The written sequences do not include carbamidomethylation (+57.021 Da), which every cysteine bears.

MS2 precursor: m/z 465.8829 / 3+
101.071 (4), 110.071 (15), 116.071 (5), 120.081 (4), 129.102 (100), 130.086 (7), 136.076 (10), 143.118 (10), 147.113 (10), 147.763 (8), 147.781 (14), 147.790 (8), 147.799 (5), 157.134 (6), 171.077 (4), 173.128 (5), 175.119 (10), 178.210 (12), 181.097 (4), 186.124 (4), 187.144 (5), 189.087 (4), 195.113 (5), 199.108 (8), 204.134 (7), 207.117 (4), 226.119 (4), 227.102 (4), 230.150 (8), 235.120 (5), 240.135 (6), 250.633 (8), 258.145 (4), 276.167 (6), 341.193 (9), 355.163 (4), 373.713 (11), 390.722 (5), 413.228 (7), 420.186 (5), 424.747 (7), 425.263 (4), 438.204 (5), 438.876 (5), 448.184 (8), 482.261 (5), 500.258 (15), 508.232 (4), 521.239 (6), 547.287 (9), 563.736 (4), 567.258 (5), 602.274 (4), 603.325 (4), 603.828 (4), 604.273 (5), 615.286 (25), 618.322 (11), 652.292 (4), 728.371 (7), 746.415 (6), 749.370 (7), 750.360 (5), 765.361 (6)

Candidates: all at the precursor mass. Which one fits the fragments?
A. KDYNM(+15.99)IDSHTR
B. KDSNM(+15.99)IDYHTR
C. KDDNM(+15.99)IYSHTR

Selected: A, KDYNM(+15.99)IDSHTR.

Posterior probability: 0.99
Marked peaks: y1 = 175.119 | y2 = 276.167 | y3 = 413.228 | y3++ = 207.117 | y4 = 500.258 | y4++ = 250.633 | y5 = 615.286 | y6 = 728.371 | y7++ = 438.204 | b4 = 521.239 | b2-H2O = 226.119 | b2-NH3 = 227.102 | b5-CH4SO = 604.273 | immonium H = 110.071 | immonium Y = 136.076